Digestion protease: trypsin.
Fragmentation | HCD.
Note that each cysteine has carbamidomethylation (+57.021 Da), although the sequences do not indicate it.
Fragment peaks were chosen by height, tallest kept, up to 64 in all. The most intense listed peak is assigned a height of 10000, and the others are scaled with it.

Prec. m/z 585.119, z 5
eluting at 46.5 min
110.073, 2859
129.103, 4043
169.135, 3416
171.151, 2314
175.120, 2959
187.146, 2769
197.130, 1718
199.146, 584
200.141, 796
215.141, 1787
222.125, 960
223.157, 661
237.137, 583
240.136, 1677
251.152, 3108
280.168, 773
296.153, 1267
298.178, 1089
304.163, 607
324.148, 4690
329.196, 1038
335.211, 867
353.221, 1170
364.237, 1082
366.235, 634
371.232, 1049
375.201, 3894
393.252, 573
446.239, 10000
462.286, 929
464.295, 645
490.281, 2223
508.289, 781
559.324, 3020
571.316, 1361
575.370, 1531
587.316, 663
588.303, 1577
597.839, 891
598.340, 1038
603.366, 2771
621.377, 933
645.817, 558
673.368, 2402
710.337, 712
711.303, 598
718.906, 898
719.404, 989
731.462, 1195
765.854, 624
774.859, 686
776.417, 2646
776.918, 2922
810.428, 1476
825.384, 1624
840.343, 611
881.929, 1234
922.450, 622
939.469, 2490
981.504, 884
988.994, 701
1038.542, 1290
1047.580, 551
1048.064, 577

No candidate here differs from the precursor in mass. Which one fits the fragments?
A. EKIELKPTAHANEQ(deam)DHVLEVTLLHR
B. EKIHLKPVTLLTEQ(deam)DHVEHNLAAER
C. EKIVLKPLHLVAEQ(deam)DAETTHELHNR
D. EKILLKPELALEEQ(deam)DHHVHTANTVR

B. Ion matches (b and y): 3 for A, 20 for B, 2 for C and 2 for D.

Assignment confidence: almost certain, 99%
Fragment matches: y1 at 175.120, y2 at 304.163, y3 at 375.201, y4 at 446.239, y5 at 559.324, y5^2 at 280.168, y6 at 673.368, y7 at 810.428, y8 at 939.469, y9 at 1038.542, y10^2 at 588.303, y11^2 at 645.817, y12^2 at 710.337, y13^2 at 774.859, y14^2 at 825.384, y15^2 at 881.929, y17^2 at 988.994, b3 at 371.232, b4 at 508.289, b5 at 621.377, y8-NH3 at 922.450, y13-H2O^2 at 765.854, b2-H2O at 240.136, b3-H2O at 353.221, b4-H2O at 490.281, b5-H2O at 603.366, b6-H2O at 731.462, b6-H2O^2 at 366.235, b8-H2O^2 at 464.295, b18-H2O^2 at 1047.580, b18-NH3^2 at 1048.064, internal PV-CO at 169.135, internal TL-CO at 187.146, internal PV at 197.130, internal TL at 215.141, internal IH-CO at 223.157, internal HV at 237.137, internal IH at 251.152, internal PVT at 298.178, internal IHL at 364.237, immonium H at 110.073